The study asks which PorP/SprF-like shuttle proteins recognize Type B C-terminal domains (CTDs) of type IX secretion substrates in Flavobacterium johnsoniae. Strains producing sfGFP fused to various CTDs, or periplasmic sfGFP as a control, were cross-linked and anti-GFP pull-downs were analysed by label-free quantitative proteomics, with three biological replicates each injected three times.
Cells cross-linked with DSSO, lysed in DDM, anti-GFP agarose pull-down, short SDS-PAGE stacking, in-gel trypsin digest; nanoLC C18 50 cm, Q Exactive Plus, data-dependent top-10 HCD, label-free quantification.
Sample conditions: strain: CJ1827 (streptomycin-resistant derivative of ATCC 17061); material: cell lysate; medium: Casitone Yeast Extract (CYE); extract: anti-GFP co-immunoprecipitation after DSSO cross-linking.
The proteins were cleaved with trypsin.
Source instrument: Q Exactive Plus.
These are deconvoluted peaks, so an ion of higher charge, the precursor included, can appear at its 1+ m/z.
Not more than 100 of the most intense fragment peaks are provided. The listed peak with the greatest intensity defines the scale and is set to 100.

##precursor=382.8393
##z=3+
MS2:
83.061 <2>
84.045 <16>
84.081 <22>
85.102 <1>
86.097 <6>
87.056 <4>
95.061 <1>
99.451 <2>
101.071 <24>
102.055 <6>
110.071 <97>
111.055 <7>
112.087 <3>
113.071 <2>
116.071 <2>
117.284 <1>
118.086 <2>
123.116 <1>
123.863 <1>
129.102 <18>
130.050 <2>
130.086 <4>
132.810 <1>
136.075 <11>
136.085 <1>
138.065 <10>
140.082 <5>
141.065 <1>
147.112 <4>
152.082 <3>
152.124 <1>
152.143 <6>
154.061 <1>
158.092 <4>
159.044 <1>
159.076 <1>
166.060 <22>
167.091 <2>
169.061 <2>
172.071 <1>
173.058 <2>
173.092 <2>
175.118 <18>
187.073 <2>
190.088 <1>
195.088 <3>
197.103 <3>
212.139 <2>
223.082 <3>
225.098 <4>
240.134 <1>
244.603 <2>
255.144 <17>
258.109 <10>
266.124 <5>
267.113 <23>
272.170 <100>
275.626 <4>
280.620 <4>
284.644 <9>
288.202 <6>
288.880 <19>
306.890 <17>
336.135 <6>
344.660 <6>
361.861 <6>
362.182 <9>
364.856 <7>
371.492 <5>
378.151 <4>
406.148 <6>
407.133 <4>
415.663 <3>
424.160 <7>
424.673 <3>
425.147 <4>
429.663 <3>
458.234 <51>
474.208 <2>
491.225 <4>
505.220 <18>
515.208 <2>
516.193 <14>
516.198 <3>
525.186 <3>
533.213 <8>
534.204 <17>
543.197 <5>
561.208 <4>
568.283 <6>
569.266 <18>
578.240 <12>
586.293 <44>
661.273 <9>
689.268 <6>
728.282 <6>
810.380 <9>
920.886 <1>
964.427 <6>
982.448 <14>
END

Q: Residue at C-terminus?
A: R = arginine.

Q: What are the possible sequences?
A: (fo)-HGNSHQGEPR [fairly high]

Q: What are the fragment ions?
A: 175.118 (y1+), 272.170 (y2+), 458.234 (y4+), 586.293 (y5+), 362.182 (y6++), 810.380 (y7+), 491.225 (y9++), 166.060 (b1+), 223.082 (b2+), 424.160 (b4+), 561.208 (b5+), 689.268 (b6+), 158.092 (y1-NH3+), 255.144 (y2-NH3+), 568.283 (y5-H2O+), 569.266 (y5-NH3+), 284.644 (y5-H2O++), 964.427 (y9-NH3+), 406.148 (b4-H2O+), 407.133 (b4-NH3+), 543.197 (b5-H2O+), 336.135 (b6-H2O++), 728.282 (b7-H2O+), 429.663 (b8-NH3++), 138.065 (a1+), 195.088 (a2+), 661.273 (a6+), 172.071 (int. GN), 197.103 (int. SH-CO), 225.098 (int. SH), 266.124 (int. HQ), 84.045 (imm. E-H2O), 87.056 (imm. N), 101.071 (imm. Q), 102.055 (imm. E), 110.071 (imm. H), 112.087 (imm. R-NH3)

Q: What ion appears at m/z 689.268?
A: The annotation at m/z 689.268 is b6+, which stands for the first 6 residues (HGNSHQ), charge 1+.

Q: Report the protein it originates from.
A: Keratin, type I cytoskeletal 10 (KRT10, P13645, Homo sapiens), residues 185 to 194.

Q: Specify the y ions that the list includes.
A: y1, y2, y4, y5, y6, y7 and y9.